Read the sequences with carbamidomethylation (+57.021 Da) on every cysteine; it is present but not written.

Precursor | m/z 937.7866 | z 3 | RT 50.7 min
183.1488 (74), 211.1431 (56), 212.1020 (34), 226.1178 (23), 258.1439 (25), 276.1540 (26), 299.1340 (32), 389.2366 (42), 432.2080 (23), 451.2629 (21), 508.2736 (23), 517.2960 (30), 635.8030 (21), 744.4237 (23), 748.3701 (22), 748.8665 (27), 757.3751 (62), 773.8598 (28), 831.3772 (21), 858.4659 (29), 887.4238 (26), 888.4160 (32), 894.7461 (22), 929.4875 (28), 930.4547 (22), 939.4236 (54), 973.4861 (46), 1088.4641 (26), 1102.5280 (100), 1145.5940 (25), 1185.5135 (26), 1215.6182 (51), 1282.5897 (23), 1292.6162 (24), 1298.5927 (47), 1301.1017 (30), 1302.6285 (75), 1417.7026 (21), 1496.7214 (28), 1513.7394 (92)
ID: LPPQKEETQSCPNSLEDNNLQLEK [very likely, 90%]
Mass error: -0.5 ppm
Intensity explained: 69%
Backbone bonds with an ion: 11 of 23
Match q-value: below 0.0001
From protein: Protein Spindly (SPDL1, Q96EA4)
Organism: Homo sapiens
Observed mass: 2810.338 Da
Ion assignments: {"a2": 183.1488, "b2": 211.1431, "PN internal": 212.1020, "PQ internal": 226.1178, "y2-H2O": 258.1439, "y2": 276.1540, "PNS internal": 299.1340, "y3": 389.2366, "PPQK internal": 451.2629, "y4": 517.2960, "y6": 744.4237, "y13-H2O++": 748.3701, "y13-NH3++": 748.8665, "y13++": 757.3751, "y7": 858.4659, "y8": 973.4861, "y9": 1102.5280, "y10": 1215.6182, "b11": 1298.5927, "y22++": 1301.1017, "y11": 1302.6285, "y13-NH3": 1496.7214, "y13": 1513.7394}

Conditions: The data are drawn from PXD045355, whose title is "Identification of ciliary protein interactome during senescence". Sample: Homo sapiens. The study asks how the ciliary protein FBF1 moves from the ciliary base to the nucleus during senescence in stressed renal epithelial cells. BirA-based proximity labelling with FBF1 as bait (compared with BirA alone) was done in unirradiated cells and 10 days after ionizing radiation. APEX2 proximity labelling with CENEXIN1 (ODF2) as bait (compared with APEX2 alone) identified further interactors. Recorded for this sample: strain: RPTEC/TERT1; material: renal proximal tubular epithelial cells; genotype: APEX2 only; extract: streptavidin enrichment of biotinylated proteins. The proteins were cleaved with trypsin. Acquisition instrument: Q Exactive.